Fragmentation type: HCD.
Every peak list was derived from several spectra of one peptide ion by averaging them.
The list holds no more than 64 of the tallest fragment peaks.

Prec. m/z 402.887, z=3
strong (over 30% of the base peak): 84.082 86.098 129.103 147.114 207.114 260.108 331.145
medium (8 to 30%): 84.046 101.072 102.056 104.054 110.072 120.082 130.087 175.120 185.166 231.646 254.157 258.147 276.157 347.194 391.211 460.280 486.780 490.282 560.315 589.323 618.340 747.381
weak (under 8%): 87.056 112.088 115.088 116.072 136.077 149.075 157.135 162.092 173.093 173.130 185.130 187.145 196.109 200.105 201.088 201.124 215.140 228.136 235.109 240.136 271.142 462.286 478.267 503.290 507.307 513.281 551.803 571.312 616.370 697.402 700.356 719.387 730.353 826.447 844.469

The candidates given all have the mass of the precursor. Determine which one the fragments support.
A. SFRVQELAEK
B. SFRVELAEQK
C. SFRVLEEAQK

Option A: SFRVQELAEK. Number of matched b and y ions: 13 for A, 7 for B and 7 for C.

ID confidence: secure, 99%
Matched peaks:
* 84.046 = imm(E-H2O)
* 84.082 = imm(K-NH3)
* 86.098 = imm(L/I)
* 101.072 = imm(Q)
* 102.056 = imm(E)
* 112.088 = imm(R-NH3)
* 120.082 = imm(F)
* 129.103 = y1-H2O
* 130.087 = y1-NH3
* 147.114 = y1
* 157.135 = internal LA-CO
* 173.093 = internal AE-CO
* 185.130 = internal LA
* 196.109 = b3²⁺
* 201.088 = internal AE
* 207.114 = a2
* 228.136 = internal VQ
* 235.109 = b2
* 258.147 = y2-H2O
* 276.157 = y2
* 347.194 = y3
* 391.211 = b3
* 460.280 = y4
* 462.286 = a4
* 478.267 = y8-NH3²⁺
* 486.780 = y8²⁺
* 490.282 = b4
* 513.281 = internal RVQE
* 551.803 = y9-NH3²⁺
* 560.315 = y9²⁺
* 571.312 = y5-H2O
* 589.323 = y5
* 618.340 = b5
* 700.356 = y6-NH3
* 719.387 = a6
* 730.353 = b6-NH3
* 747.381 = b6